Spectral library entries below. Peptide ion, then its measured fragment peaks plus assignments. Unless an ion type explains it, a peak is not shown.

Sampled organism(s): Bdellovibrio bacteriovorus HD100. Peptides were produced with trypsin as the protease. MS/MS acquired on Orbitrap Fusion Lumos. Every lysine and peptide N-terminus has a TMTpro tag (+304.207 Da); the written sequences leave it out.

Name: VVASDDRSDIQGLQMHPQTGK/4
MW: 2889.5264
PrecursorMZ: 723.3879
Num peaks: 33
110.0712 46 imm(H)
226.1185 22 int PQ
235.1193 4 int HP
241.1118 6 int MH-CO
269.1067 4 int MH
305.2140 12 whole tag
327.1668 8 int PQT
360.2228 7 y4-H2O(2+)
376.2898 4 a1
404.2828 19 b1
408.7487 12 y5-H2O(2+)
409.2438 13 y5-NH3(2+)
417.7537 52 y5(2+)
451.3194 39 y1
477.2770 9 y6-H2O(2+)
486.2833 9 y6(2+)
503.3522 12 b2
508.3414 34 y2
524.2931 5 b7(2+)
574.3889 8 b3
609.3890 76 y3
625.3201 24 b9(2+)
681.8634 7 b10(2+)
705.7028 22 y16(3+)
737.4483 16 y4
774.4021 32 b12(2+)
776.4473 35 b5
830.9450 31 b13(2+)
834.5002 94 y5
894.9734 100 b14(2+)
960.4937 43 b15(2+)
1029.0221 20 b16(2+)
1919.9935 4 b15
Match confidence: 0.99

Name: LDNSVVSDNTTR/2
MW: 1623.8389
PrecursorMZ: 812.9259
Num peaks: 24
276.1664 8 y2
305.2139 12 whole tag
377.2130 8 y3
390.3018 10 a1
416.1802 6 int DNSV
418.2982 19 b1
474.2301 8 y4-NH3
491.2562 100 y4
533.3257 31 b2
606.2858 5 y5
647.3674 9 b3
693.3162 15 y6
734.4015 19 b4
792.3842 14 y7
803.9204 25 parent-H2O(2+)
833.4673 26 b5
932.5372 16 b6
978.4828 16 y9
1019.5714 5 b7
1075.4939 5 y10-NH3
1092.5270 73 y10
1134.5962 18 b8
1190.5361 5 y11-NH3
1207.5536 29 y11
Match confidence: 0.99

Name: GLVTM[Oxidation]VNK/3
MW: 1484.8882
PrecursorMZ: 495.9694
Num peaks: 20
231.0800 3 int TM[Oxidation]-H2O
249.0897 8 int TM[Oxidation]
305.2142 22 whole tag
362.2362 20 b1
447.3244 16 a2
451.3201 44 y1
474.6370 8 parent-CH4SO(3+)
475.3199 100 b2
546.3929 14 a3
548.3354 15 y2-NH3
565.3627 88 y2
574.3881 71 b3
657.4257 61 b4-H2O
664.4373 26 y3
675.4363 39 b4
747.4710 3 y4-CH4SO
758.4707 6 b5-CH4SO
804.4622 4 b5-H2O
811.4658 3 y4
822.4719 14 b5
Match confidence: 0.99

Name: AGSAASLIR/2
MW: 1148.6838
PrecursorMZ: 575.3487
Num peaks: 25
175.1184 78 y1
271.1759 30 y2-NH3
272.1600 5 int ASL
288.2025 11 y2
305.2140 21 whole tag
348.2568 13 a1
376.2510 30 b1
384.2587 9 y3-NH3
401.2857 13 y3
488.3181 12 y4
520.3058 17 b3
559.3539 11 y5
563.3461 5 a4
566.3426 24 parent-H2O(2+)
591.3415 42 b4
630.3931 15 y6
662.3777 55 b5
717.4207 9 y7
721.4099 8 a6
731.3993 49 b6-H2O
749.4094 100 b6
774.4438 39 y8
834.4976 11 a7
844.4851 34 b7-H2O
862.4936 49 b7
Match confidence: 0.99

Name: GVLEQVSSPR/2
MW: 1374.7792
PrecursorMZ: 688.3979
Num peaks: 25
255.1451 80 y2-NH3
272.1715 42 y2
305.2143 26 whole tag
342.1772 20 y3-NH3
359.2049 19 y3
362.2366 33 b1
371.1924 16 int LEQ
433.3104 13 a2
446.2341 19 y4
461.3043 75 b2
545.3047 16 y5
574.3886 68 b3
673.3586 100 y6
679.3935 34 parent-H2O(2+)
703.4308 80 b4
803.4994 12 a5
831.4891 93 b5
915.4911 49 y8
930.5641 38 b6
999.5859 9 b7-H2O
1014.5555 25 y9
1017.5908 21 b7
1086.6101 26 b8-H2O
1104.6136 12 b8
1184.6417 11 b9-NH3
Match confidence: 0.99